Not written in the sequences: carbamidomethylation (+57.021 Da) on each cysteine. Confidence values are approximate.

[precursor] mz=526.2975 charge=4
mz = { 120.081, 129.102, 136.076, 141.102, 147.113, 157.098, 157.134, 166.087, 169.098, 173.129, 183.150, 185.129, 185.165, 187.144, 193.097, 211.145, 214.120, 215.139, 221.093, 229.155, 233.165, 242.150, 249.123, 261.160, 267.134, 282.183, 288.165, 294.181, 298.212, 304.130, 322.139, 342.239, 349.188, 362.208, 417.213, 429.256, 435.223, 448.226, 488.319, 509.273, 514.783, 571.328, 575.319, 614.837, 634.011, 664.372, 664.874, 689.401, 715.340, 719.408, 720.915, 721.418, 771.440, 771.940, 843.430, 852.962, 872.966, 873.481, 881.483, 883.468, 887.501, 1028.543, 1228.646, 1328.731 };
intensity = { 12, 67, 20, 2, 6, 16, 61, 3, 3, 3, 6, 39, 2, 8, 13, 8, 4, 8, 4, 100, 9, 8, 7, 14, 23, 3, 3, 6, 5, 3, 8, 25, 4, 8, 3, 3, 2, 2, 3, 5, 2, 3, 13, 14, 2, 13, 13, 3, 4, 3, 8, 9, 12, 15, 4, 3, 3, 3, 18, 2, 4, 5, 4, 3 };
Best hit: ALGVGYTIVSIGKKGNSYFK (confidence 99%)
Elemental formula: C98H156N24O27
Calculated mass: 2101.1572 Da
Share of listed intensity explained: 53%
Bonds covered: 14 of 19
Peak annotations:
ion	m/z
F immonium	120.081
y1-18	129.102
Y immonium	136.076
y1	147.113
a2	157.134
b2	185.129
int(GVG)	214.120
b3	242.150
y2	294.181
int(GYT-18)	304.130
int(GYT)	322.139
int(GYTI)	435.223
y9^2	514.783
y10^2	571.328
y11^2	614.837
y12^2	664.372
y12^2 isotope	664.874
y6	715.340
y13^2	720.915
y13^2 isotope	721.418
y14^2	771.440
y14^2 isotope	771.940
y7	843.430
y15^2	852.962
y16-17^2	872.966
y16^2	881.483
y9	1028.543
y11	1228.646

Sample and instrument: The sample under study is from Marchantia polymorpha. Proteins were proteolysed with trypsin. The instrument in this experiment was Q Exactive; ions were fragmented by HCD.